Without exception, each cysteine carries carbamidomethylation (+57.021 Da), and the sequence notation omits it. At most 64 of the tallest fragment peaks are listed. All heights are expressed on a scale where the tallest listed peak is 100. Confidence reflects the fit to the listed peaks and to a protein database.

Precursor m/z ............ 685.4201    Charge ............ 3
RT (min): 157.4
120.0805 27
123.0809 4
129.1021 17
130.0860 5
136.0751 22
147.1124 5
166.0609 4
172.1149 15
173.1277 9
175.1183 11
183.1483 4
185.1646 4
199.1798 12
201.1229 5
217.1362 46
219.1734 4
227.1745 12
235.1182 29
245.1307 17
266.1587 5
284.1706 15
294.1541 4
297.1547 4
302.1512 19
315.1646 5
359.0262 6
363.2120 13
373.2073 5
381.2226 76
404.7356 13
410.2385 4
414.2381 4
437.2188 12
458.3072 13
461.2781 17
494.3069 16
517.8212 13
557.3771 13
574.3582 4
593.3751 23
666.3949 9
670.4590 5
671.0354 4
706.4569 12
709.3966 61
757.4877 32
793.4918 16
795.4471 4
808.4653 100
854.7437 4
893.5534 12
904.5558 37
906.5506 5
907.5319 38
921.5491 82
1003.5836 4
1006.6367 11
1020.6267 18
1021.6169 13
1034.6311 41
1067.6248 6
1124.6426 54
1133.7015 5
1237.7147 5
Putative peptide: [Carbamyl]-VRIPAEVLILNSIVLPHK
Certainty: almost certain
Other candidates: none close
Mods: carbamylation on the N-terminus
Elemental formula: C95H164N26O24
Matched intensity: 61%
Backbone bonds with an ion: 12 of 17
Order not shown by the fragments: V1-E6
Identified fragments:
120.0805 27 "n/a"
123.0809 4 "n/a"
129.1021 17 "y1-H2O+"
130.0860 5 "y1-NH3+"
136.0751 22 "n/a"
147.1124 5 "y1+"
166.0609 4 "n/a"
172.1149 15 "n/a"
173.1277 9 "internal SI-CO"
175.1183 11 "n/a"
183.1483 4 "n/a"
185.1646 4 "n/a"
199.1798 12 "internal LI-CO"
201.1229 5 "internal SI"
217.1362 46 "n/a"
219.1734 4 "n/a"
227.1745 12 "internal LI"
235.1182 29 "internal PH"
245.1307 17 "n/a"
266.1587 5 "y2-H2O+"
284.1706 15 "y2+"
294.1541 4 "n/a"
297.1547 4 "internal LNS-H2O"
302.1512 19 "n/a"
315.1646 5 "internal LNS"
359.0262 6 "n/a"
363.2120 13 "y3-H2O+"
373.2073 5 "n/a"
381.2226 76 "y3+"
404.7356 13 "b7++"
410.2385 4 "n/a"
414.2381 4 "n/a"
437.2188 12 "n/a"
458.3072 13 "n/a"
461.2781 17 "b8++"
494.3069 16 "y4+"
517.8212 13 "b9++"
557.3771 13 "n/a"
574.3582 4 "b10++"
593.3751 23 "y5+"
666.3949 9 "n/a"
670.4590 5 "n/a"
671.0354 4 "n/a"
706.4569 12 "y6+"
709.3966 61 "b6+"
757.4877 32 "n/a"
793.4918 16 "y7+"
795.4471 4 "n/a"
808.4653 100 "b7+"
854.7437 4 "n/a"
893.5534 12 "a8+"
904.5558 37 "n/a"
906.5506 5 "n/a"
907.5319 38 "y8+"
921.5491 82 "b8+"
1003.5836 4 "y9-NH3+"
1006.6367 11 "a9+"
1020.6267 18 "n/a"
1021.6169 13 "n/a"
1034.6311 41 "b9+"
1067.6248 6 "n/a"
1124.6426 54 "n/a"
1133.7015 5 "y10+"
1237.7147 5 "n/a"

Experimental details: The sample comes from Homo sapiens. Sample conditions: run type: fraction series; strain: HEK293; material: cells; dose: 1 mg peptide; fraction: 06. For digestion, trypsin was used. Tandem mass spectra were obtained by HCD.